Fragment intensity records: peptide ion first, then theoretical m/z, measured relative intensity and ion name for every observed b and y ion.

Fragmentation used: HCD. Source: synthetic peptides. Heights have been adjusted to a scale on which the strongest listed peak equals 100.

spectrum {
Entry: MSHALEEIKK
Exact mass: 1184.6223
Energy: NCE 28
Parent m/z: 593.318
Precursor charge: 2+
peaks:
mass=147.113, height=18 y(1) / mass=219.080, height=3 b(2) / mass=275.208, height=12 y(2) / mass=356.139, height=18 b(3)
mass=388.292, height=9 y(3) / mass=427.176, height=14 b(4) / mass=484.282, height=100 y(8)++ / mass=517.334, height=5 y(4)
mass=527.798, height=27 y(9)++ / mass=540.260, height=8 b(5) / mass=646.377, height=9 y(5) / mass=669.302, height=6 b(6)
mass=759.461, height=20 y(6) / mass=798.345, height=19 b(7) / mass=830.498, height=31 y(7) / mass=911.429, height=18 b(8)
mass=967.557, height=6 y(8) / mass=1039.524, height=6 b(9) / mass=1054.589, height=4 y(9)
}

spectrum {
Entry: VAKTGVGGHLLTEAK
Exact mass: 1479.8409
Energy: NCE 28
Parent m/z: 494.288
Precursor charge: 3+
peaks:
mass=147.113, height=16 y(1) / mass=171.113, height=20 b(2) / mass=218.150, height=56 y(2) / mass=299.208, height=5 b(3)
mass=335.698, height=1 b(8)++ / mass=347.193, height=3 y(3) / mass=400.255, height=8 b(4) / mass=404.227, height=27 b(9)++
mass=406.237, height=8 y(7)++ / mass=434.748, height=3 y(8)++ / mass=448.240, height=13 y(4) / mass=457.277, height=3 b(5)
mass=460.769, height=14 b(10)++ / mass=463.259, height=17 y(9)++ / mass=512.793, height=8 y(10)++ / mass=517.311, height=8 b(11)++
mass=541.304, height=35 y(11)++ / mass=561.324, height=29 y(5) / mass=567.835, height=4 b(12)++ / mass=591.828, height=100 y(12)++
mass=632.356, height=25 b(13)++ / mass=655.875, height=74 y(13)++ / mass=667.875, height=7 b(14)++ / mass=670.388, height=6 b(8)
mass=674.408, height=23 y(6) / mass=691.394, height=44 y(14)++ / mass=807.447, height=5 b(9) / mass=811.467, height=3 y(7)
mass=868.489, height=2 y(8) / mass=920.531, height=1 b(10) / mass=925.510, height=11 y(9) / mass=1081.600, height=3 y(11)
mass=1182.648, height=4 y(12)
}

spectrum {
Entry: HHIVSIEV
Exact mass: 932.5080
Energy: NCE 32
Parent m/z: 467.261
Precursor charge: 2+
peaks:
mass=118.086, height=69 y(1) / mass=244.142, height=7 b(4)++ / mass=247.129, height=19 y(2) / mass=275.125, height=100 b(2)
mass=287.658, height=20 b(5)++ / mass=360.213, height=6 y(3) / mass=388.209, height=51 b(3) / mass=487.278, height=46 b(4)
mass=546.313, height=6 y(5) / mass=574.310, height=70 b(5) / mass=659.397, height=14 y(6) / mass=687.394, height=30 b(6)
mass=816.436, height=24 b(7)
}

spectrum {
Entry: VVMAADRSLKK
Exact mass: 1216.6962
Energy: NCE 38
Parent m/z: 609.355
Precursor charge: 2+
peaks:
mass=147.113, height=22 y(1) / mass=199.144, height=47 b(2) / mass=275.208, height=7 y(2) / mass=330.185, height=6 b(3)
mass=401.222, height=2 b(4) / mass=444.767, height=4 y(8)++ / mass=475.324, height=3 y(4) / mass=510.287, height=15 y(9)++
mass=559.821, height=7 y(10)++ / mass=631.425, height=17 y(5) / mass=746.452, height=8 y(6) / mass=817.489, height=23 y(7)
mass=830.419, height=4 b(8) / mass=888.526, height=52 y(8) / mass=943.503, height=4 b(9) / mass=1019.567, height=100 y(9)
mass=1071.598, height=14 b(10) / mass=1118.635, height=13 y(10)
}

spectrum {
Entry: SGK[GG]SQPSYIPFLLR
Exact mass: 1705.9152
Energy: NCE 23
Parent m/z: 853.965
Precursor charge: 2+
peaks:
mass=175.119, height=5 y(1) / mass=288.203, height=3 y(2) / mass=387.199, height=23 b(3) / mass=401.287, height=2 y(3)
mass=474.231, height=11 b(4) / mass=602.289, height=57 b(5) / mass=645.408, height=55 y(5) / mass=699.342, height=2 b(6)
mass=758.492, height=10 y(6) / mass=781.938, height=9 y(12)++ / mass=786.374, height=1 b(7) / mass=810.449, height=2 y(13)++
mass=921.556, height=3 y(7) / mass=949.437, height=7 b(8) / mass=1008.588, height=4 y(8) / mass=1062.521, height=38 b(9)
mass=1105.641, height=100 y(9) / mass=1233.699, height=10 y(10) / mass=1306.643, height=2 b(11) / mass=1320.731, height=19 y(11)
mass=1419.727, height=2 b(12) / mass=1532.811, height=3 b(13)
}

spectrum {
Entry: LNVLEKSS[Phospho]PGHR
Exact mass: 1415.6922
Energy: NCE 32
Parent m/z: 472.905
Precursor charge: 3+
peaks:
mass=175.119, height=100 y(1) / mass=228.134, height=98 b(2) / mass=233.630, height=11 y(4)++ / mass=327.203, height=16 b(3)
mass=369.199, height=6 y(3) / mass=424.692, height=19 y(7)++ / mass=466.252, height=94 y(4) / mass=489.214, height=12 y(8)++
mass=545.756, height=34 y(9)++ / mass=553.268, height=6 b(10)++ / mass=595.290, height=22 y(10)++ / mass=633.250, height=8 y(5)
mass=652.311, height=16 y(11)++ / mass=720.282, height=18 y(6) / mass=977.420, height=10 y(8)
}